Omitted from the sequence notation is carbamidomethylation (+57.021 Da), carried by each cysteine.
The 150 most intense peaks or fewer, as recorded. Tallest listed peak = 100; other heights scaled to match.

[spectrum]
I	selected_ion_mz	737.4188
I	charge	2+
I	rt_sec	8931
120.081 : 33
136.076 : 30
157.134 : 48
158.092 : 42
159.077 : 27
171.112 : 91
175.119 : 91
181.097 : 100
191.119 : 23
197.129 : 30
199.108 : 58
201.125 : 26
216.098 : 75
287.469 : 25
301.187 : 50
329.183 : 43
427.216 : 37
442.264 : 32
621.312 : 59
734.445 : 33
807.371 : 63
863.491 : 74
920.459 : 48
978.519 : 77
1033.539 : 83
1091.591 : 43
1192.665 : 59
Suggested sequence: AIPTLDESFIVIR
Estimated probability: 0.99
Not ruled out: none close
Mods: none
Backbone bonds with an ion: 6 of 12
Order not shown by the fragments: A1-P3, S8-I12
Fragment ions: 120.08 is immonium F; 157.13 is a2; 158.09 is y1-NH3; 175.12 is y1; 427.22 is internal-PTLD; 734.45 is y6; 863.49 is y7; 978.52 is y8; 1091.59 is y9; 1192.67 is y10
Probable co-eluting peptide: TGGLILIGEPYWR, 2+, precursor 737.91. Ions: 159.08 is b2; 216.10 is b3; 442.26 is b5; 621.31 is y4; 807.37 is y6; 920.46 is y7; 1033.54 is y8

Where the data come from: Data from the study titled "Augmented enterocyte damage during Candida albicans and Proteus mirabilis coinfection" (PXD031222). The study covers Candida albicans and Proteus mirabilis HI4320. Sample conditions: strain: HI4320; medium: KBM cell culture medium; treatment: none (unconditioned medium); time: 5 h. Enzymatic digestion was performed using trypsin. The data come from Q Exactive HF.